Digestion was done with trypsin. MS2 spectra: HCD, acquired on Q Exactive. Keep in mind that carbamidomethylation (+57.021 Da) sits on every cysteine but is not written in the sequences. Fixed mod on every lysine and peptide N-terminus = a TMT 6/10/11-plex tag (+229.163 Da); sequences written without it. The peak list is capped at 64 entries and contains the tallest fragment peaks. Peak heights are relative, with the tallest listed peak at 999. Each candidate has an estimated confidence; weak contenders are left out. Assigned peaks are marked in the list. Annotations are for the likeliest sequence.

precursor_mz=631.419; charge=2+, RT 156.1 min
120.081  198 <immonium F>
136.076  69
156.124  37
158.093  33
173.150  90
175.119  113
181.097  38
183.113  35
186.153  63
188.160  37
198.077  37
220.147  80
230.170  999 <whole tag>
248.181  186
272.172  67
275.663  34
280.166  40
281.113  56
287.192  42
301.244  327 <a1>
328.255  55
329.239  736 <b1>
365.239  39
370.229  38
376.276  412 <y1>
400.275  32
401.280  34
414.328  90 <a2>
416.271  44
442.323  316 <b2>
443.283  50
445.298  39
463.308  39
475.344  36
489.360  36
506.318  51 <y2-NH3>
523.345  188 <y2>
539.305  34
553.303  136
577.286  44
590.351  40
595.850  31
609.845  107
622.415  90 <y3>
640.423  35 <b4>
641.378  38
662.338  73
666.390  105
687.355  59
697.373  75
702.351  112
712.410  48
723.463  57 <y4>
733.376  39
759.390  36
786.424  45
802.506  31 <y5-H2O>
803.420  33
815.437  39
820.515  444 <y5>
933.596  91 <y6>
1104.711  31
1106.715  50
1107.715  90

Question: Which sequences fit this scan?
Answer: VIPTVFK
Estimated probability: 0.99

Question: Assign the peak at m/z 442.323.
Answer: For m/z 442.323, the assignment is b2: the first 2 residues (VI), charge 1+.

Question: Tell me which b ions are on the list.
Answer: b1, b2 and b4.

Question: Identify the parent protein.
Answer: Indoleamine 2,3-dioxygenase 1 (IDO1, P14902), residues 180 to 186.